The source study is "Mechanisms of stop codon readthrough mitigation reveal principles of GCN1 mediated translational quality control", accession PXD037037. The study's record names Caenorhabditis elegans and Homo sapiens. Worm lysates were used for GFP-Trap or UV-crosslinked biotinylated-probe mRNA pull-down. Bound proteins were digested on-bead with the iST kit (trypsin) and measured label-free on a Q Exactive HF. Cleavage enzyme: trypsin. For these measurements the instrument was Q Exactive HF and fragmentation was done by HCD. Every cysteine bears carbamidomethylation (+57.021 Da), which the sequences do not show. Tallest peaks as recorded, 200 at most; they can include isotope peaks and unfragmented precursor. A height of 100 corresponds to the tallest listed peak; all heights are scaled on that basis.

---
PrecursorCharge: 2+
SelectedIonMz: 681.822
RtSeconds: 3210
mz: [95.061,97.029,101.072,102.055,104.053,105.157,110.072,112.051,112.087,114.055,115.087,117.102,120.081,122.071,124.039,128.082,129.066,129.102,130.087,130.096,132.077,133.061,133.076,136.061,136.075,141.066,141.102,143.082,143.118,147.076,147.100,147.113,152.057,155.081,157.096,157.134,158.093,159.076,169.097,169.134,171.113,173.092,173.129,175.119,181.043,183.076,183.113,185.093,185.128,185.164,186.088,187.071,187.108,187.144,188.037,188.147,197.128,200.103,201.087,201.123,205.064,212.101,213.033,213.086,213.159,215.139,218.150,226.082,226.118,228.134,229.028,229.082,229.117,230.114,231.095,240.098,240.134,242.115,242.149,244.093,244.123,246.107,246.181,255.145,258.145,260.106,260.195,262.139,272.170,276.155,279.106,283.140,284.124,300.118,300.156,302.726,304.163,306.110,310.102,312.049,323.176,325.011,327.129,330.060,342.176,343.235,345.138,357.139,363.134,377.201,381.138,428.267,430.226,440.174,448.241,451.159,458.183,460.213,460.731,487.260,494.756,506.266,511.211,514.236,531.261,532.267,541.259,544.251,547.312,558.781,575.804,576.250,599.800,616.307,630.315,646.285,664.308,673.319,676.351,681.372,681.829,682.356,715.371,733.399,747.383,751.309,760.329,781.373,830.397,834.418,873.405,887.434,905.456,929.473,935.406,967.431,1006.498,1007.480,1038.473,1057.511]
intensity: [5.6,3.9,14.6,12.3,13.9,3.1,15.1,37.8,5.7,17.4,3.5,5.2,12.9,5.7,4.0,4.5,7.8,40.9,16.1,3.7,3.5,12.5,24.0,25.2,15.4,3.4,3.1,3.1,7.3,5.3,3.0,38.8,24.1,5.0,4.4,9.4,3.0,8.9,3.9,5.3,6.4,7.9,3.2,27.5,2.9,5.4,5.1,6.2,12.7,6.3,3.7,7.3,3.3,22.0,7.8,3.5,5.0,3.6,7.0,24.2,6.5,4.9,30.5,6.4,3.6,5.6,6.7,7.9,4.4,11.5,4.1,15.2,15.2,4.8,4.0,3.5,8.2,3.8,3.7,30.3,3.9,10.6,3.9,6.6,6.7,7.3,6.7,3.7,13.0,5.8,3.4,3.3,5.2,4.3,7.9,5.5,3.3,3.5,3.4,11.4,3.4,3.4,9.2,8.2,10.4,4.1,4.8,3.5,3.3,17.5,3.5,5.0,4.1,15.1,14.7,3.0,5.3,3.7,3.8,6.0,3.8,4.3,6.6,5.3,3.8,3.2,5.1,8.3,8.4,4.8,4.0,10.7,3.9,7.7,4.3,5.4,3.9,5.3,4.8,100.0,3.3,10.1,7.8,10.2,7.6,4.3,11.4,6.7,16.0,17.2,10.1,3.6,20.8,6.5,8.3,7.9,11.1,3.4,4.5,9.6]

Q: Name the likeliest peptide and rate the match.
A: (ac)-ADQTASAEVATEK (confidence 99%)

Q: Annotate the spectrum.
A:
* 101.072 = immonium Q
* 102.055 = immonium E
* 114.055 = b1+
* 129.102 = y1-H2O+
* 130.087 = y1-NH3+
* 147.113 = y1+
* 201.087 = a2+
* 212.101 = int. ASA-H2O
* 229.082 = b2+
* 230.114 = int. ASA
* 258.145 = y2-H2O+
* 276.155 = y2+
* 300.156 = int. AEV
* 327.129 = int. DQT-H2O
* 345.138 = int. DQT
* 357.139 = b3+
* 377.201 = y3+
* 430.226 = y4-H2O+
* 440.174 = b4-H2O+
* 448.241 = y4+
* 458.183 = b4+
* 494.756 = y10-H2O++
* 511.211 = b5-H2O+
* 547.312 = y5+
* 558.781 = y11-H2O++
* 676.351 = y6+
* 747.383 = y7+
* 834.418 = y8+
* 887.434 = y9-H2O+
* 905.456 = y9+
* 1006.498 = y10+

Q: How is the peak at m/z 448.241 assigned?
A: m/z 448.241 is y4+: the last 4 residues (ATEK), charge 1+.